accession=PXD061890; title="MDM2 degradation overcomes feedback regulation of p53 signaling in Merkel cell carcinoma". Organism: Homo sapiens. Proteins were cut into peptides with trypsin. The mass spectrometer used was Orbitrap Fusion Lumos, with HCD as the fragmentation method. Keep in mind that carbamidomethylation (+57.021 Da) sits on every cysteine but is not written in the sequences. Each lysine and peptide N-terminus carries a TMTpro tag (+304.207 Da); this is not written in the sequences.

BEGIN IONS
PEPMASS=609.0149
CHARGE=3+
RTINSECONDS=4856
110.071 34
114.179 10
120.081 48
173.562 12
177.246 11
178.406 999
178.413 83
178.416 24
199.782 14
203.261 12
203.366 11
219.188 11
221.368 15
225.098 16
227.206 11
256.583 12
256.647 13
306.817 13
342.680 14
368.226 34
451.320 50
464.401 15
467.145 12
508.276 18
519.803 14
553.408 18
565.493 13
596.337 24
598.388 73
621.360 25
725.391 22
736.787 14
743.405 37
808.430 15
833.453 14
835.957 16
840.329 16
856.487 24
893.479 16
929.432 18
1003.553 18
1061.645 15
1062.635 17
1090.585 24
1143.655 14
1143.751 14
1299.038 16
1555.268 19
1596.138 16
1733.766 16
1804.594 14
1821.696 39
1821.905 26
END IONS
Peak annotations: 110.071 is imm H, 120.081 is imm F, 368.226 is y3(2+), 451.320 is y1, 596.337 is b3, 598.388 is y2, 725.391 is b4-H2O, 743.405 is b4, 856.487 is b5, 1003.553 is b6, 1090.585 is b7
Interpretation: GFSFLFSHFK (99%)
Share of listed intensity explained: 19%
Source protein: Ral GTPase-activating protein subunit alpha-1 (RALGAPA1, Q6GYQ0)
Protein positions: 236-245
Taxon: Homo sapiens
Measured neutral mass: 1824.023 Da
Residues whose order the peaks leave open: G1-S3